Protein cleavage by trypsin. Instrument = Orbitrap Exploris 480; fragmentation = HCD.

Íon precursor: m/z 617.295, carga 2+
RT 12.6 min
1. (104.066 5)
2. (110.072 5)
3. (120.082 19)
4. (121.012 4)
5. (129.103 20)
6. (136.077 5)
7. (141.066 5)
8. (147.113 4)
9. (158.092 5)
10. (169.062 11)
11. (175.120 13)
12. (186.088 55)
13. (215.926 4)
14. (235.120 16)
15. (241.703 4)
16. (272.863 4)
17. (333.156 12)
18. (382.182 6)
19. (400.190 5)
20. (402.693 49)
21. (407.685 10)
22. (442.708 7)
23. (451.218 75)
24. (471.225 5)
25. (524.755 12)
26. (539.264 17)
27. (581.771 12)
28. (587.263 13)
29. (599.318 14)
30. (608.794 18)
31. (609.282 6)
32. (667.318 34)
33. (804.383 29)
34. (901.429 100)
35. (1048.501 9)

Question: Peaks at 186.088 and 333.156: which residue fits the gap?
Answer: The two peaks differ by 147.068; this matches phenylalanine (F), residue mass 147.068.

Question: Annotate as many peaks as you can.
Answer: 175.120 [y1 +R]; 539.264 [y4 +NSY]; 667.318 [y5 +Q]; 804.383 [y6 +H]; 402.693 [y6 2+]; 901.429 [y7 +P]; 451.218 [y7 2+]; 1048.501 [y8 +F]; 524.755 [y8 2+]; 581.771 [y9 2+ +N]; 186.088 [b2 +AN]; 333.156 [b3 +F]; 442.708 [y7-NH3 2+]; 169.062 [b2-NH3]; 158.092 [a2]; 235.120 [int PH]; 110.072 [imm. H]; 120.082 [imm. F]; 136.077 [imm. Y]

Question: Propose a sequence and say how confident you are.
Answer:
  ANFPHQNSYR, high, 99%